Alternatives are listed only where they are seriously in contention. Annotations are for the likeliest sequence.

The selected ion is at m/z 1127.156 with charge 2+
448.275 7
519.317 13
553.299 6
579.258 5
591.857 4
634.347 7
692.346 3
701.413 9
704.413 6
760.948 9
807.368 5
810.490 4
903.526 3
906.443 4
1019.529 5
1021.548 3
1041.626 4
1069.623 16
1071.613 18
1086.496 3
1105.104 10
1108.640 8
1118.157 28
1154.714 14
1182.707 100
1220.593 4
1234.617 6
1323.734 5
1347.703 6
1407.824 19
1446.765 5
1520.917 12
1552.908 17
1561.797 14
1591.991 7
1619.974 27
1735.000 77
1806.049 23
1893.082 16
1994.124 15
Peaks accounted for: 448.275 y4; 519.317 y5 +A; 634.347 y6 +D; 1071.613 y10; 1552.908 y15; 701.413 b6; 1069.623 b10; 1182.707 b11 +L; 591.857 b11²⁺; 1407.824 b13 +PQ; 704.413 b13²⁺; 1520.917 b14 +L; 1619.974 b15 +V; 810.490 b15²⁺; 1735.000 b16 +D; 1806.049 b17 +A; 903.526 b17²⁺; 1893.082 b18 +S; 1994.124 b19 +T; 1041.626 a10; 1154.714 a11; 1118.157 p-H2O²⁺; 553.299 internal-PQLVD
Rank 1: VFANLRPATVLPQLVDASTLK
Reliability: firm, 99%
Theoretical neutral mass: 2252.2893 Da
Matched intensity: 82%
Cleavages seen: 10 of 20
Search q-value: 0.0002
Precursor neutral mass: 2252.297 Da

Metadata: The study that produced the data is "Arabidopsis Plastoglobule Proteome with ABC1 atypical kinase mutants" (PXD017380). Sample origin: Arabidopsis thaliana. Recorded for this sample: strain: Col-0; time: 2.5 weeks growth; medium: soil, 16 hour photoperiod. Enzymatic digestion was performed using trypsin. The instrument used was Q Exactive.